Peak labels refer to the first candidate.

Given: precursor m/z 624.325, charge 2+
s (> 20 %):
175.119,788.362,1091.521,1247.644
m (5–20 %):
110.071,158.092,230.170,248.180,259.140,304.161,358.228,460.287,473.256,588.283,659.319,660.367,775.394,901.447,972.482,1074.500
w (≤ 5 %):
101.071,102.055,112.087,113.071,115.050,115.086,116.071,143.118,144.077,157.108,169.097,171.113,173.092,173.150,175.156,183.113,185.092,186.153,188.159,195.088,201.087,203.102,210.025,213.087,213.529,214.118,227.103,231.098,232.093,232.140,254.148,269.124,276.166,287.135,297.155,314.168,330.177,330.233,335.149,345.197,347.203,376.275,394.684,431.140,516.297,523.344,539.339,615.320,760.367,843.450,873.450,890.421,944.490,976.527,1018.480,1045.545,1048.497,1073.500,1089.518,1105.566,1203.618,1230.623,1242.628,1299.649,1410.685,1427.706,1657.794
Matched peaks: 175.12 = y1 +R, 276.17 = y2 +T, 347.20 = y3 +A, 460.29 = y4 +L, 660.37 = y6 +AE, 775.39 = y7 +D, 890.42 = y8 +D, 358.23 = b1 +[TMT6plex]-Q, 473.26 = b2 +D, 588.28 = b3 +D, 659.32 = b4 +A, 788.36 = b5 +E, 901.45 = b6 +L, 972.48 = b7 +A, 157.11 = y1-H2O, 158.09 = y1-NH3, 259.14 = y2-NH3, 330.18 = y3-NH3, 330.23 = a1, 760.37 = a5, 873.45 = a6, 944.49 = a7, 615.32 = p-H2O^2+, 1247.64 = p, 314.17 = internal AEL, 431.14 = internal DDAE, 101.07 = imm Q, 102.06 = imm E, 112.09 = imm R-NH3, 230.17 = cleaved tag
Interpretation: [TMT6plex]-QDDAELATR (confidence 0.99)
PTMs: a TMT 6/10/11-plex tag on the N-terminus
Molecular formula: C48[13C]4H87N14[15N]O20
Monoisotopic mass: 1246.6356 Da
Matched intensity: 65%
Bonds covered: 8 of 8
Measured neutral mass: 1246.635 Da
Stretches of unproven order: none

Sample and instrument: Sample: Homo sapiens. Recorded for this sample: material: esophageal biopsy; multiplexed: Barrett's esophagus, paired adjacent normal and non-Barrett's control biopsies. The enzyme used for digestion was trypsin. Acquisition was done on Q Exactive HF-X. Where isotope peaks gave a fragment's charge, it was converted to its singly charged m/z.